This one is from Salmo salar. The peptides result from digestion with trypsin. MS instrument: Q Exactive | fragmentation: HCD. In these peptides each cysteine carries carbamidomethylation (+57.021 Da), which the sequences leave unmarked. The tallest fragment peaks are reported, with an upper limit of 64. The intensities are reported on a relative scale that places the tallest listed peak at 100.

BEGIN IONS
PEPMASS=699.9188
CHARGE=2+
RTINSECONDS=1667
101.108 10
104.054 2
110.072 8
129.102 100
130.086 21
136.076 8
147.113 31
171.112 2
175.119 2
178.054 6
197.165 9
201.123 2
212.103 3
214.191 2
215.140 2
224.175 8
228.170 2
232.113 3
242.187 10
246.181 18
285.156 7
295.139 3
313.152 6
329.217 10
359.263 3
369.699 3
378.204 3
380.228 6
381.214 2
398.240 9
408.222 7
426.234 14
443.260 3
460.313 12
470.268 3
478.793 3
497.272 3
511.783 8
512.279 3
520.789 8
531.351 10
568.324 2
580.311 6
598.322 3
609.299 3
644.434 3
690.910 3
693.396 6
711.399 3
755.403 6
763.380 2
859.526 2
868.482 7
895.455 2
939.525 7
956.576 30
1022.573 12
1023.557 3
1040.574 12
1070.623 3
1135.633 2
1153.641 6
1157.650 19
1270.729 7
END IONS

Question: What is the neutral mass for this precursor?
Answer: The expression (m/z − 1.00728) × 2 evaluates to 1397.823 Da.

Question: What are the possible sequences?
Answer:
* KLSNPNTLATLVK (prob. 0.99)

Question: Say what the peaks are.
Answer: 101.108: a1, 129.102: y1-H2O, 130.086: y1-NH3, 147.113: y1, 201.123: int. LS, 212.103: int. NP, 214.191: a2, 215.140: int. TL, 224.175: b2-H2O, 228.170: y2-H2O, 242.187: b2, 246.181: y2, 295.139: int. PNT-H2O, 313.152: int. PNT, 329.217: b3, 359.263: y3, 378.204: b7^2+, 426.234: b4-NH3, 443.260: b4, 460.313: y4, 470.268: b9^2+, 478.793: y9^2+, 497.272: int. PNTLA, 511.783: b10-H2O^2+, 512.279: b10-NH3^2+, 520.789: b10^2+, 531.351: y5, 568.324: b11-H2O^2+, 598.322: int. PNTLAT, 644.434: y6, 690.910: p-H2O^2+, 755.403: b7, 859.526: y8, 868.482: b8, 939.525: b9, 956.576: y9, 1022.573: b10-H2O, 1023.557: b10-NH3, 1040.574: b10, 1070.623: y10, 1135.633: b11-H2O, 1153.641: b11, 1157.650: y11, 1270.729: y12

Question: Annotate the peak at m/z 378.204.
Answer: That peak, m/z 378.204, is b7^2+: the first 7 residues (KLSNPNT), charge 2+.